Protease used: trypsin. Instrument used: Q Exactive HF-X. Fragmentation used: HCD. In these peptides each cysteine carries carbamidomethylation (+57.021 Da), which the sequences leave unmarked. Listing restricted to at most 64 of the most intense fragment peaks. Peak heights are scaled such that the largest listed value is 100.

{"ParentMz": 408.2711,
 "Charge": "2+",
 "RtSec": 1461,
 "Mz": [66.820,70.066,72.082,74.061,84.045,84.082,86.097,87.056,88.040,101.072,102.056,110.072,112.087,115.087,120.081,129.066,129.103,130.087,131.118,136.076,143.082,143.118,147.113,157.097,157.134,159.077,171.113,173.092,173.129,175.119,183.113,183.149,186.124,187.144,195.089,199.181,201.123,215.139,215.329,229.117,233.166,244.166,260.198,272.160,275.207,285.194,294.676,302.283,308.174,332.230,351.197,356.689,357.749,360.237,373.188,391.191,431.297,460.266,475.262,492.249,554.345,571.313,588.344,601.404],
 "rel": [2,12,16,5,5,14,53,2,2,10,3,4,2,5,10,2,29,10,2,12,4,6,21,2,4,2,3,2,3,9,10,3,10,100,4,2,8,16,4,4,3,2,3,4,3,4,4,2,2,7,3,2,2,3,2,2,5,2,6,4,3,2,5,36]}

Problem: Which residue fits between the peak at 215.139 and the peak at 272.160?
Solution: With a residue mass of 57.021, glycine (G) matches the gap of 57.021.

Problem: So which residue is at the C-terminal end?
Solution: Lysine, K.

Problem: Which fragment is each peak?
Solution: 147.113: y1; 275.207: y2; 332.230: y3; 431.297: y4; 601.404: y6; 357.749: y7^2; 215.139: b2; 272.160: b3; 129.103: y1-18; 130.087: y1-17; 74.061: a1; 187.144: a2; 244.166: a3; 143.118: internal IG-28; 157.097: internal VG; 171.113: internal IG; 186.124: internal GK; 285.194: internal VGK; 72.082: immonium V; 84.082: immonium K-17; 86.097: immonium L/I

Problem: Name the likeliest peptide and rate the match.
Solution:
- TIGLVGKK, 0.99

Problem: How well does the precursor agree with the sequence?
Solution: We calculate m/z 408.2711, so the error is 0.0 ppm.

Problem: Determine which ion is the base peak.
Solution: The ion at m/z 187.144 is a2, corresponding to the first 2 residues (TI), charge 1+, minus CO.

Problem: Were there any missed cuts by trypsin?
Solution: 1, C-terminal to K7.